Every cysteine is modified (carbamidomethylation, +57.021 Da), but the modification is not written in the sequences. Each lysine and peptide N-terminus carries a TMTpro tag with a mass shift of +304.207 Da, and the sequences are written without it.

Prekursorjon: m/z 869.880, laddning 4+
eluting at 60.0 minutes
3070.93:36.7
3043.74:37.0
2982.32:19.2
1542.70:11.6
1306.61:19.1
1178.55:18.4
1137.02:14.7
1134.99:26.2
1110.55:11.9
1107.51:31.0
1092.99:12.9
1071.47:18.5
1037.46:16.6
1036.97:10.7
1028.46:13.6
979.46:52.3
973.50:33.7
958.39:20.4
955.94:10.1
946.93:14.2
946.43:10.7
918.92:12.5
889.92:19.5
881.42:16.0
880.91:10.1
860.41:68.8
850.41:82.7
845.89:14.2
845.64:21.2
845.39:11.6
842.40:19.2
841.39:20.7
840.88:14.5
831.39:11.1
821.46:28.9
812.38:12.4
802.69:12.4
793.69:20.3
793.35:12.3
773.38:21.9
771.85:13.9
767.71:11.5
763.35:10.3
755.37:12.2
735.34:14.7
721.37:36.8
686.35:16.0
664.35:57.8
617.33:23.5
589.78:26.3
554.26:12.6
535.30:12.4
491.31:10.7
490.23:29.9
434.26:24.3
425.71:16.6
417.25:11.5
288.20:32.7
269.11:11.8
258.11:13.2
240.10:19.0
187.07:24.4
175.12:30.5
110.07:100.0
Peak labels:
imm. H 110.07
y(1) 175.12
int EG 187.07
int EQ-H2O 240.10
int EQ 258.11
int MH 269.11
y(2) 288.20
y(3) 417.25
b(1) 434.26
b(2) 535.30
y(5) 617.33
b(3) 664.35
y(6)-H3PO4 686.35
b(4) 721.37
y(14)-H3PO4++ 771.85
y(7)-H3PO4 773.38
b(18)+++ 802.69
prec-H3PO4++++ 845.39
prec-H3PO4++++ iso1 845.64
prec-H3PO4++++ iso2 845.89
b(5) 850.41
y(8)-H3PO4 860.41
y(16)-H3PO4++ 889.92
b(13)++ 918.92
y(8) 958.39
y(9)-H3PO4 973.50
b(6) 979.46
y(18)-H3PO4++ 1036.97
y(9) 1071.47
b(7) 1107.51
y(10)-H3PO4 1110.55
b(17)++ 1134.99
b(8) 1178.55
b(9) 1306.61
y(14)-H3PO4 1542.70
Proposed peptide: ETEGEEQAQYMHVGSCQHLSSS(ph)AEELR (0.95)
Modifications: phosphorylation on S22
Elemental formula: C133[13C]7H220N39[15N]2O56PS2
Calculated monoisotopic mass: 3475.4982 Da
Explained intensity: 66%
Backbone bonds with an ion: 17 of 26
Neutral mass: 3475.491 Da

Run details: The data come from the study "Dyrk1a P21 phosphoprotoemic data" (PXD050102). In terms of species, the sample is from Mus musculus. Sample conditions: material: whole brain; time: postnatal day 21; extract: phosphopeptide immunoaffinity enrichment. Proteins were proteolysed with trypsin. Spectra from Orbitrap Fusion, fragmentation method HCD.